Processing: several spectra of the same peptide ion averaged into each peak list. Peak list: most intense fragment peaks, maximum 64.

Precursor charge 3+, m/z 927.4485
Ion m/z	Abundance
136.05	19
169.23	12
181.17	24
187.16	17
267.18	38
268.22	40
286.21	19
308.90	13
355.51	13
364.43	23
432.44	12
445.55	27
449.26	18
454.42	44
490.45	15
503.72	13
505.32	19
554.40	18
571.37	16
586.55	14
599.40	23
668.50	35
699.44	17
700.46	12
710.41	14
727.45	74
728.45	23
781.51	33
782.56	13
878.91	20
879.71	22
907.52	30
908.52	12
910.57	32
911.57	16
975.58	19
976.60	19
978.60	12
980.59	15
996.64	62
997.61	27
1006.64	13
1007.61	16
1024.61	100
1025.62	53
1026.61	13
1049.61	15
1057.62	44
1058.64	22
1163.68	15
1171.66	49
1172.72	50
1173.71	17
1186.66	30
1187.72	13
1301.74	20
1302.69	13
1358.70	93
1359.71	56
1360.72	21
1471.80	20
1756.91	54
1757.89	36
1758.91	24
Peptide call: QREANQPTVPSTIGDEFEINTFMR
Probability correct: 99%
Mods: none
Chemical formula: C119H186N34O41S
Calculated mass: 2779.3235 Da
Intensity explained: 63%
Ions assigned:
* 1024.61 = b_9
* 1358.70 = y_11
* 727.45 = b_6
* 996.64 = a_9
* 1359.71 = y_11 13C
* 1756.91 = y_15
* 1025.62 = b_9 13C
* 1057.62 = y_8
* 268.22 = b_2-NH3
* 267.18 = b_2-H2O
* 1757.89 = y_15 13C
* 668.50 = y_5
* 781.51 = y_6
* 910.57 = y_7
* 907.52 = b_8-H2O
* 1186.66 = y_9
* 364.43 = b_6^2+
* 728.45 = b_6 13C
* 599.40 = b_5
* 1058.64 = y_8 13C
* 1471.80 = y_12
* 1301.74 = y_10
* 554.40 = y_4
* 699.44 = a_6
* 1007.61 = b_9-NH3
* 911.57 = y_7 13C
* 571.37 = a_5
* 710.41 = b_6-NH3
* 1302.69 = y_10 13C
* 1006.64 = b_9-H2O
* 1187.72 = y_9 13C
* 782.56 = y_6 13C

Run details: The analysed material came from Zea mays. Peptide fragmentation: HCD. Fragment tolerance: 0.5 m/z.